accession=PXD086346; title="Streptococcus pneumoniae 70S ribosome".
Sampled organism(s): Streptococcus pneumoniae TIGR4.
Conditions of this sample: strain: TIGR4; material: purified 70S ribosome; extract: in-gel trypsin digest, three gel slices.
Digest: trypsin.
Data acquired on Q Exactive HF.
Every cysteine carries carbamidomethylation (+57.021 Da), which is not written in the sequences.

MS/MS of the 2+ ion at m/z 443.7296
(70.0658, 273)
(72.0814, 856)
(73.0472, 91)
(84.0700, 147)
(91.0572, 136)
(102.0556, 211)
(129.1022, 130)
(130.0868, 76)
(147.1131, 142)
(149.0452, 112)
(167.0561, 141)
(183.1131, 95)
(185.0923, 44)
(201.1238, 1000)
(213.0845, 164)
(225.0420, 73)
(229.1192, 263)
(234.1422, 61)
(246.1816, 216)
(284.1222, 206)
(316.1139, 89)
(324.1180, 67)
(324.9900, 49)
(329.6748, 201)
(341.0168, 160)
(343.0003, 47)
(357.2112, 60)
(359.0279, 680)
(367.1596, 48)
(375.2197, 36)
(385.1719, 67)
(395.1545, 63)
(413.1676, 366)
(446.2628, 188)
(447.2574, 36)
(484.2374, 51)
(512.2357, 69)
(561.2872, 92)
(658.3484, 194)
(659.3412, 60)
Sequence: VEPDAEVK
Estimated probability: 0.99
Molecular formula: C38H63N9O15
Monoisotopic mass: 885.4444 Da
Mass error: +0.3 ppm
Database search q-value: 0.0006
Observed mass: 885.445 Da
Stretches of unproven order: V1-E2
Annotation:
(70.0658, 273) (Imm-P)
(72.0814, 856) (Imm-V)
(73.0472, 91) (none)
(84.0700, 147) (none)
(91.0572, 136) (none)
(102.0556, 211) (Imm-E)
(129.1022, 130) (y1-H2O)
(130.0868, 76) (y1-NH3)
(147.1131, 142) (y1)
(149.0452, 112) (none)
(167.0561, 141) (none)
(183.1131, 95) (none)
(185.0923, 44) (none)
(201.1238, 1000) (a2)
(213.0845, 164) (none)
(225.0420, 73) (none)
(229.1192, 263) (b2)
(234.1422, 61) (none)
(246.1816, 216) (y2)
(284.1222, 206) (int(PDA))
(316.1139, 89) (int(DAE))
(324.1180, 67) (none)
(324.9900, 49) (none)
(329.6748, 201) (y6++)
(341.0168, 160) (none)
(343.0003, 47) (none)
(357.2112, 60) (y3-H2O)
(359.0279, 680) (none)
(367.1596, 48) (none)
(375.2197, 36) (y3)
(385.1719, 67) (none)
(395.1545, 63) (none)
(413.1676, 366) (int(EPDA))
(446.2628, 188) (y4)
(447.2574, 36) (none)
(484.2374, 51) (a5)
(512.2357, 69) (b5)
(561.2872, 92) (y5)
(658.3484, 194) (y6)
(659.3412, 60) (none)